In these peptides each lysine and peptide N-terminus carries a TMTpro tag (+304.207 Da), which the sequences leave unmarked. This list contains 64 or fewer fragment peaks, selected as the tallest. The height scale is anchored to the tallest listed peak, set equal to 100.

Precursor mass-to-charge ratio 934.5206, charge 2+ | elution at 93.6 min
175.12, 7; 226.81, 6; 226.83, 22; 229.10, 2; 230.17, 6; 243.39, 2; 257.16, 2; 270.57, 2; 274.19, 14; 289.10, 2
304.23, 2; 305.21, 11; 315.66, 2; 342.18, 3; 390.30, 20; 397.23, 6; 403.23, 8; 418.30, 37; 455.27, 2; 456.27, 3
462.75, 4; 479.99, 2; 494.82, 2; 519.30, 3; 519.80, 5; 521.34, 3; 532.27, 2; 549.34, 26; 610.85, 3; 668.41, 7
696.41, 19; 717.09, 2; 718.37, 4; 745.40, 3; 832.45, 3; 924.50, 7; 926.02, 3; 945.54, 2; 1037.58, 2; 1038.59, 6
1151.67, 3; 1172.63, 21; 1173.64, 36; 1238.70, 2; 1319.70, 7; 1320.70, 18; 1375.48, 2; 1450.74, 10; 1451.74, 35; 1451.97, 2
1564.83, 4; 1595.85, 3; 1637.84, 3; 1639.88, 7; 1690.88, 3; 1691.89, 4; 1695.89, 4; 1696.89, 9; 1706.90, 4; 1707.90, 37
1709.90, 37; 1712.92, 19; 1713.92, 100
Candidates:
1. IMFPMIISVEEVR - 99%
Mods: only the fixed ones | Elemental formula: C79[13C]7H143N17[15N]2O22S2 | Error: -0.3 ppm | Explained intensity: 33% | Cleavages seen: 10 of 12 | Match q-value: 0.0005
Annotated peaks: 175.12 -> y1 +R, 274.19 -> y2 +V, 403.23 -> y3 +E, 532.27 -> y4 +E, 718.37 -> y6 +SV, 1172.63 -> y10, 1319.70 -> y11 +F, 1450.74 -> y12 +M, 418.30 -> b1 +I, 549.34 -> b2 +M, 696.41 -> b3 +F, 924.50 -> b5 +PM, 1037.58 -> b6 +I, 257.16 -> y2-NH3, 390.30 -> a1, 521.34 -> a2, 668.41 -> a3, 342.18 -> int PMI, 455.27 -> int PMII, 305.21 -> intact tag

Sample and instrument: The protein sample was treated with trypsin for digestion. Spectra from Orbitrap Fusion Lumos.